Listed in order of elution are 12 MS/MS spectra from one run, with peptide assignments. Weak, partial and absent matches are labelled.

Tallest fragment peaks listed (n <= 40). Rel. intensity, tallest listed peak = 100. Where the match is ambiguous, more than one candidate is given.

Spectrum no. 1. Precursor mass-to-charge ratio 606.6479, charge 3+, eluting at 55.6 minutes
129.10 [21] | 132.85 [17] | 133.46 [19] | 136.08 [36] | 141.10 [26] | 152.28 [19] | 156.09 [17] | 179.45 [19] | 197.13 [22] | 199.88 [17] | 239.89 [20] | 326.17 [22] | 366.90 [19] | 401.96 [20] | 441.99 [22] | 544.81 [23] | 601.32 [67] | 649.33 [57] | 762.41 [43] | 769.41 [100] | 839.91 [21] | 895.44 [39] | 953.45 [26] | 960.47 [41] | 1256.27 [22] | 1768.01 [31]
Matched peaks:
- y1-H2O, 129.10
- Y immonium, 136.08
- int(PV), 197.13
- int(PVE), 326.17
- y5, 601.32
- b5, 649.33
- b6, 762.41
- y7, 769.41
- b8-H2O, 960.47
Top hit: SRIYELESAPAPVEEK (fairly confident, 90%)
Mass error: +0.6 ppm
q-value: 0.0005

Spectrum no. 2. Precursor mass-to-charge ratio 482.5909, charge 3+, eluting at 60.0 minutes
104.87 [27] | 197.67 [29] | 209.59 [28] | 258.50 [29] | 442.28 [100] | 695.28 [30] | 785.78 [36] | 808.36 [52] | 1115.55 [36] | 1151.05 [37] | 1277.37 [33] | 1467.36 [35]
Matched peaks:
- y4, 442.28
- b6, 808.36
Top hit: LMRYEDPVLGPR (tentative, 60%); else other (tentative, 40%)

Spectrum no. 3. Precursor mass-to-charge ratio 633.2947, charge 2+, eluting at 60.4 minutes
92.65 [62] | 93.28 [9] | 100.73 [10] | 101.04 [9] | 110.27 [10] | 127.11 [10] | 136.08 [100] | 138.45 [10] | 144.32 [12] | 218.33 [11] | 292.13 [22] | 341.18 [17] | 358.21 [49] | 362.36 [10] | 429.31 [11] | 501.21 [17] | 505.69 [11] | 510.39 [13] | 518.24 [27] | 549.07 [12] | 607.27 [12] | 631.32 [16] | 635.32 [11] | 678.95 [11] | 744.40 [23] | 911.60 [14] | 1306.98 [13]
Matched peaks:
- Y immonium, 136.08
- int(YQ), 292.13
- y3-NH3, 341.18
- y3, 358.21
- y4-NH3, 501.21
- y4, 518.24
- y5, 631.32
- y6, 744.40
Top hit: DDYQLIC[Carbamidomethyl]PNK (fairly confident, 90%)
Mass error: -0.7 ppm
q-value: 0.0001

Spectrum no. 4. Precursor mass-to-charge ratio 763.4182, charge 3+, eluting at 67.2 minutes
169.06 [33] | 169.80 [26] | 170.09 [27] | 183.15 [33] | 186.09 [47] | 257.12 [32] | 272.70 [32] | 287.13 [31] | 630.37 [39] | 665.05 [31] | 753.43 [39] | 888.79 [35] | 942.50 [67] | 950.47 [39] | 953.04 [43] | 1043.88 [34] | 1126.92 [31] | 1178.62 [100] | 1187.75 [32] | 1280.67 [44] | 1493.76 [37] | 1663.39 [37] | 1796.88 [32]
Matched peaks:
- b2-NH3, 169.06
- b2, 186.09
- b3, 257.12
- y7, 753.43
- y11, 1178.62
Top hit: GQAGAPISLTLTPAEQPARPQGK (tentative, 60%); else other (tentative, 40%)

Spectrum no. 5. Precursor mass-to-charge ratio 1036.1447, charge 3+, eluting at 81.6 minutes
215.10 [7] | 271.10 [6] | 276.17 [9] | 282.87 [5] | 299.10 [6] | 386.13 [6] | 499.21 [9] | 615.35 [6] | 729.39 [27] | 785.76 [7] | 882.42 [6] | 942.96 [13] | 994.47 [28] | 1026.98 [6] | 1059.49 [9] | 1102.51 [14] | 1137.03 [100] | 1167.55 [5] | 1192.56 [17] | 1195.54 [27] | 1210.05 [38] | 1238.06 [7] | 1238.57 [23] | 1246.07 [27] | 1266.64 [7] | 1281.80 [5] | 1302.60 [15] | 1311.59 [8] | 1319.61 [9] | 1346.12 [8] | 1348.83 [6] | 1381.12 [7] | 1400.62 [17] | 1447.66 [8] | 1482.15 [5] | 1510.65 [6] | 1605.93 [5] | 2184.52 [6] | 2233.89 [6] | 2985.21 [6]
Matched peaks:
- b2, 215.10
- y2, 276.17
- y5, 615.35
- y6, 729.39
- y17^2, 994.47
- y19^2, 1102.51
- y10, 1192.56
- y21^2, 1195.54
- y22^2, 1246.07
- y23^2, 1302.60
- y24^2, 1346.12
- y25-NH3^2, 1381.12
Top hit: VDNSSLTGESEPQTRTPDFSNDNPLETR (fairly confident, 90%)
Mass error: -0.0 ppm
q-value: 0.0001

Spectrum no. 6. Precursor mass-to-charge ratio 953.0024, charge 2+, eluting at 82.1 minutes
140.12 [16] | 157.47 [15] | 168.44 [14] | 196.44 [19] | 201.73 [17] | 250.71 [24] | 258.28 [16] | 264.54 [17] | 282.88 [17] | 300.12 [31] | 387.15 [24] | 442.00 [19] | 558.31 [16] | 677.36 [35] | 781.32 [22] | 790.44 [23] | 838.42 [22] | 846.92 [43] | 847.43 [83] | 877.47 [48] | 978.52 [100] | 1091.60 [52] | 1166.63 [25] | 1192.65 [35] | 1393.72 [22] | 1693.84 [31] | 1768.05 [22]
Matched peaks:
- int(PSD), 300.12
- int(PSDS), 387.15
- y7, 677.36
- y8, 790.44
- y17^2, 846.92
- y17^2+i, 847.43
- y9, 877.47
- y10, 978.52
- y11, 1091.60
- y12, 1192.65
- y14, 1393.72
Top hit: VLPSDSNTLTSLTTASAAR (fairly confident, 90%)
Mass error: +2.7 ppm
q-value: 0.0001

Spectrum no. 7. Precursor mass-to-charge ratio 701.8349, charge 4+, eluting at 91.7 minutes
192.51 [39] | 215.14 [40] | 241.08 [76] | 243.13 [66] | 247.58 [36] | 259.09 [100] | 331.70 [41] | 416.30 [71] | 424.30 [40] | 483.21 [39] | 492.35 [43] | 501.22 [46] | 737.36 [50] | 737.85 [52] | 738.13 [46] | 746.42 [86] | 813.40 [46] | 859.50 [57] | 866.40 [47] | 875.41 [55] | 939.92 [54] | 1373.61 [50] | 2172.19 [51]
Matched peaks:
- int(LT), 215.14
- int(EE-H2O), 241.08
- int(LE), 243.13
- int(EE), 259.09
- y3, 416.30
- int(LEEE), 501.22
- y12-H2O^2, 737.36
- y12-NH3^2, 737.85
- y6, 746.42
- b7, 813.40
- y7, 859.50
- y14-H2O^2, 866.40
- y14^2, 875.41
- y15^2, 939.92
Top hit: IAQLEEELEEEQC[Carbamidomethyl]NTELTNDRLK (fairly confident, 90%)
Mass error: -2.7 ppm
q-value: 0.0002

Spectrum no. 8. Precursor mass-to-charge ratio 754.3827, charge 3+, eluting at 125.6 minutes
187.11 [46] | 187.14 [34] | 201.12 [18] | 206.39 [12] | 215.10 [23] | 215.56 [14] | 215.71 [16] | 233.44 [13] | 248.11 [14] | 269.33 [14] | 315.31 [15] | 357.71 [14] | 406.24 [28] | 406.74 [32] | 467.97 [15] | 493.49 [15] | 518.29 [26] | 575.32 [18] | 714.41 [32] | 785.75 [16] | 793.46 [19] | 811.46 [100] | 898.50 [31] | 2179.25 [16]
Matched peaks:
- a2, 187.11
- int(SL), 201.12
- b2, 215.10
- y7^2, 357.71
- y8^2, 406.24
- y5, 518.29
- y7, 714.41
- y8-H2O, 793.46
- y8, 811.46
- y9, 898.50
Top hit: DVSSLDSFGNLEVSPPVTVNGK (tentative, 60%); else other (tentative, 40%)

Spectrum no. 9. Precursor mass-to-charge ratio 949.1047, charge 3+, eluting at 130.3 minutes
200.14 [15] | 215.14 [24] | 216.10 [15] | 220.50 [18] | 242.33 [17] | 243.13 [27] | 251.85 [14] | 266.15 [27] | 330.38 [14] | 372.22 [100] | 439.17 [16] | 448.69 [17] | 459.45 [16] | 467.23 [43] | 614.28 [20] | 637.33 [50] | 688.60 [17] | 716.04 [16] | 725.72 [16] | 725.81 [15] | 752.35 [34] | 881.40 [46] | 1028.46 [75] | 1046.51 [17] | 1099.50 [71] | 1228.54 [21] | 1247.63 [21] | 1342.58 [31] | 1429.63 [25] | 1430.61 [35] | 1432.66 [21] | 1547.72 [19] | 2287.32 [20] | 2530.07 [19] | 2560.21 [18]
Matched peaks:
- a2, 215.14
- b2, 243.13
- y3, 467.23
- int(PSVSNE), 614.28
- y5, 637.33
- y6, 752.35
- y7, 881.40
- y8, 1028.46
- b9, 1046.51
- y9, 1099.50
- y10, 1228.54
- y11, 1342.58
- y12, 1429.63
Top hit: ELLC[Carbamidomethyl]TQMGLSPSVSNEAFEDAVYER (fairly confident, 90%)
Mass error: -0.8 ppm
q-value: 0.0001

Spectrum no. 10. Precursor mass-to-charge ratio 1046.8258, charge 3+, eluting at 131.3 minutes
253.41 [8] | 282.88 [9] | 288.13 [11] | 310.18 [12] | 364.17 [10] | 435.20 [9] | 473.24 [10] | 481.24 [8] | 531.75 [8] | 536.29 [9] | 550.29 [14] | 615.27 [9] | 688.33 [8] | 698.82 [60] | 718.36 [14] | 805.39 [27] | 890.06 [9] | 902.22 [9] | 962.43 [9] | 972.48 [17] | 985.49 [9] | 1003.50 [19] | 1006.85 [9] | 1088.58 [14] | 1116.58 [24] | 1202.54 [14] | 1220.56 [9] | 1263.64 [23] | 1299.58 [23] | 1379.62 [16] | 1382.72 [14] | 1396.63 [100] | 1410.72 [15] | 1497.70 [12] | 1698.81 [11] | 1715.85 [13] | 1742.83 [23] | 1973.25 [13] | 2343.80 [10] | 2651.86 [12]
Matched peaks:
- y2, 310.18
- y3, 473.24
- y5, 688.33
- y12^2, 698.82
- b6, 718.36
- b7, 805.39
- y8, 972.48
- b9-H2O, 985.49
- b9, 1003.50
- a10, 1088.58
- b10, 1116.58
- y10, 1202.54
- b11, 1263.64
- y11, 1299.58
- y12-NH3, 1379.62
- a12, 1382.72
- y12, 1396.63
- b12, 1410.72
- y13, 1497.70
- b15, 1742.83
Top hit: NGRYNLSPTIFFC[Carbamidomethyl]ATPPDDGNLSQYYK (confident, 99%)
Mass error: +0.1 ppm
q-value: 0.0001

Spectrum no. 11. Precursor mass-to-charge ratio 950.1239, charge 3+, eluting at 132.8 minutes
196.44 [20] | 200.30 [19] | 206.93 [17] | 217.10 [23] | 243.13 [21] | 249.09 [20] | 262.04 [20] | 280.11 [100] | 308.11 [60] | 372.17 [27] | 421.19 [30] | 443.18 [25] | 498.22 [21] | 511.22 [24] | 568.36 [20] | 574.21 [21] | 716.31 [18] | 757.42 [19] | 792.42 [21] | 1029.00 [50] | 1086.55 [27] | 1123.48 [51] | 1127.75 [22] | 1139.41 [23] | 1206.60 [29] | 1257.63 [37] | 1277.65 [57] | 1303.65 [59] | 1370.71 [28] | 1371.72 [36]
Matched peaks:
- a2, 280.11
- b2, 308.11
- int(IEE), 372.17
- b3, 421.19
- int(PDET), 443.18
- int(PDETM), 574.21
- y17^2, 1029.00
- y8, 1086.55
- y10, 1257.63
- y11, 1370.71
- y11+i, 1371.72
Top hit: C[Carbamidomethyl]FIEEIPDETMIIGNYRTQLYDK (fairly confident, 90%)
Mass error: +1.4 ppm
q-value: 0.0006

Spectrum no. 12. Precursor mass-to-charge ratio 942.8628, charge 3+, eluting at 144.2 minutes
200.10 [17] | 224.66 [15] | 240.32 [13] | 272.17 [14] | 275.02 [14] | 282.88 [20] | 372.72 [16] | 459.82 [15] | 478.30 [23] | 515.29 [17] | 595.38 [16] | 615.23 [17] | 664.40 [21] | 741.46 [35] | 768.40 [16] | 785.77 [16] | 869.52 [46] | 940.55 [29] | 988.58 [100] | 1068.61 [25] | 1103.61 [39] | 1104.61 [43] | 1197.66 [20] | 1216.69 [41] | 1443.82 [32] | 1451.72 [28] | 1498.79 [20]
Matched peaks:
- int(QA), 200.10
- y4, 478.30
- b5, 515.29
- y6, 664.40
- b7, 741.46
- b8, 869.52
- b9, 940.55
- y9, 988.58
- b10, 1068.61
- y10, 1103.61
- y10+i, 1104.61
- b11, 1197.66
- y11, 1216.69
- y14, 1443.82
Top hit: TSGLRLLQAQESVGGILDPNLSVFLAK (fairly confident, 90%)
Mass error: +0.5 ppm
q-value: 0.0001

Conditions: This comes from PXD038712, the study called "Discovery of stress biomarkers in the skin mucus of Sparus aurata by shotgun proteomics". Biological source: Sparus aurata. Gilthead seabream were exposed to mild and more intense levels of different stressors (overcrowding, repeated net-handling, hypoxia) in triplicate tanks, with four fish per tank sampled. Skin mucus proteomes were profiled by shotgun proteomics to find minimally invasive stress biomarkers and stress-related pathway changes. The protease here was trypsin. Run on Q Exactive.